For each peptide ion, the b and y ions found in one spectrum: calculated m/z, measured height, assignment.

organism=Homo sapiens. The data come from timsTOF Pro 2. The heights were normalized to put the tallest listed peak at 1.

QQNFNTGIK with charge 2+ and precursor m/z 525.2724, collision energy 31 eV
257.124 1.00 = b2
532.309 0.76 = y5
317.218 0.64 = y3
921.479 0.64 = y8
793.420 0.61 = y7
679.377 0.50 = y6

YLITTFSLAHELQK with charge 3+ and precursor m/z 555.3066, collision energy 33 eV
536.793 1.00 = y9^2
838.478 0.64 = y7
587.317 0.53 = y10^2
925.510 0.45 = y8
1072.579 0.45 = y9
463.259 0.44 = y8^2
637.841 0.44 = y11^2
654.357 0.37 = y5
694.383 0.37 = y12^2
725.394 0.27 = y6
1173.626 0.24 = y10

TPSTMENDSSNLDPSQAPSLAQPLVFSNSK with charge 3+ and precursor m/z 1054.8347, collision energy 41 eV
234.145 1.00 = y2
891.493 0.98 = y8
885.973 0.92 = y17^2
694.383 0.83 = y13^2
729.901 0.79 = y14^2
582.288 0.75 = y5
1019.552 0.65 = y9
435.220 0.60 = y4
1392.558 0.58 = b13
681.357 0.51 = y6
1277.531 0.49 = b12
761.313 0.48 = b7
348.188 0.44 = y3
1090.589 0.43 = y10
794.441 0.43 = y7
943.486 0.42 = y18^2
963.372 0.42 = b9
1387.758 0.42 = y13
1203.673 0.40 = y11
510.280 0.38 = y9^2
793.930 0.37 = y15^2
1201.595 0.35 = y23^2
647.271 0.30 = b6
1050.404 0.30 = b10
1164.447 0.25 = b11
1458.795 0.23 = y14

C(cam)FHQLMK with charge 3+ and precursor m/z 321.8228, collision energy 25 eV
402.215 1.00 = y6^2
391.237 0.91 = y3
328.681 0.88 = y5^2
519.296 0.68 = y4
656.355 0.58 = y5
278.153 0.52 = y2
445.165 0.39 = b3

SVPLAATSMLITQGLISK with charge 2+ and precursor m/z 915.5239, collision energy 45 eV
859.525 1.00 = y8
539.319 0.86 = b6
640.366 0.83 = b7
727.398 0.80 = b8
397.245 0.79 = b4
284.160 0.73 = b3
1362.766 0.71 = y13
234.145 0.68 = y2
468.282 0.68 = b5
1185.655 0.68 = b12
746.441 0.66 = y7
1643.940 0.65 = y16
972.609 0.62 = y9
645.393 0.53 = y6
858.439 0.53 = b9
1084.607 0.51 = b11
971.523 0.42 = b10
517.334 0.41 = y5
1190.681 0.41 = y11
460.313 0.40 = y4
1103.649 0.39 = y10
1433.803 0.36 = y14
1291.729 0.32 = y12
347.229 0.32 = y3

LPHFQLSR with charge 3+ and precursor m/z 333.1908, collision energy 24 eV
503.294 1.00 = y4
650.362 0.99 = y5
787.421 0.65 = y6
394.214 0.53 = y6^2
442.741 0.42 = y7^2
375.235 0.38 = y3
262.151 0.37 = y2
348.203 0.29 = b3
623.330 0.27 = b5
312.169 0.25 = b5^2

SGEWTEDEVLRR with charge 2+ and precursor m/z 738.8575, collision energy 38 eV
805.300 1.00 = b7
690.273 0.90 = b6
561.230 0.83 = b5
672.415 0.83 = y5
787.442 0.82 = y6
1017.532 0.61 = y8
460.183 0.57 = b4
1033.411 0.52 = b9
543.373 0.40 = y4
934.342 0.40 = b8
1302.596 0.39 = b11
916.485 0.09 = y7

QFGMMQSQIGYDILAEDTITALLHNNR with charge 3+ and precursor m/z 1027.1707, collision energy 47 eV
634.341 1.00 = y11^2
790.923 0.75 = y14^2
734.381 0.72 = y13^2
1051.470 0.65 = b9
540.264 0.61 = y4
653.348 0.58 = y5
1051.601 0.57 = y9
1402.689 0.57 = y25^2
403.205 0.55 = y3
1015.021 0.55 = y18^2
595.237 0.54 = b5
1179.108 0.52 = y21^2
469.762 0.52 = y8^2
723.295 0.50 = b6
1071.563 0.49 = y19^2
1135.592 0.48 = y20^2
837.469 0.47 = y7
904.979 0.47 = y16^2
986.510 0.45 = y17^2
464.196 0.43 = b4
938.517 0.42 = y8
1152.648 0.36 = y10
333.156 0.31 = b3
938.386 0.30 = b8
847.465 0.29 = y15^2
1243.138 0.28 = y22^2
1267.675 0.28 = y11
1308.658 0.26 = y23^2
810.327 0.25 = b7
766.432 0.06 = y6
1339.154 0.06 = b24^2

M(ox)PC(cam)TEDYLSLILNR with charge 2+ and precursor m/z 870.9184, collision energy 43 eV
828.530 1.00 = y7
635.216 0.90 = b5
715.446 0.78 = y6
515.330 0.56 = y4
506.174 0.48 = b4
750.243 0.35 = b6
405.126 0.34 = b3
991.594 0.33 = y8
1106.620 0.33 = y9
1336.711 0.30 = y11
245.095 0.24 = b2
402.246 0.24 = y3
628.414 0.24 = y5
1113.423 0.23 = b9
1496.741 0.22 = y12
1339.591 0.22 = b11
913.307 0.15 = b7
1026.391 0.13 = b8
1235.663 0.08 = y10
1226.507 0.07 = b10

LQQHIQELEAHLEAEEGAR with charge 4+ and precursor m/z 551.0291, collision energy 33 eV
632.300 1.00 = y6
874.427 0.72 = y8
761.342 0.62 = y7
664.341 0.61 = b11^2
791.379 0.48 = y14^2
439.230 0.45 = b7^2
1082.522 0.45 = y10
541.765 0.41 = y10^2
1011.485 0.40 = y9
506.246 0.40 = y9^2
432.220 0.39 = y4
303.178 0.38 = y3
785.405 0.37 = b13^2
620.352 0.36 = b5
727.350 0.35 = y13^2
662.828 0.35 = y12^2
748.410 0.34 = b6
847.921 0.33 = y15^2
606.286 0.30 = y11^2
1044.509 0.28 = y18^2
561.263 0.27 = y5
370.208 0.27 = b3
980.480 0.25 = y17^2
916.450 0.24 = y16^2
877.453 0.22 = b7
885.444 0.22 = b15^2
990.537 0.22 = b8
978.477 0.21 = b17^2
1119.579 0.20 = b9
1190.616 0.16 = b10
1211.565 0.16 = y11
507.267 0.15 = b4
1453.692 0.04 = y13

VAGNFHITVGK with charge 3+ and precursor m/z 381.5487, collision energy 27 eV
801.462 1.00 = y7
458.256 0.94 = y8^2
654.393 0.90 = y6
517.334 0.84 = y5
522.285 0.75 = y10^2
626.305 0.66 = b6
470.256 0.64 = b9^2
840.436 0.50 = b8
972.526 0.47 = y9
404.250 0.43 = y4
489.246 0.43 = b5
915.505 0.29 = y8
327.700 0.21 = y6^2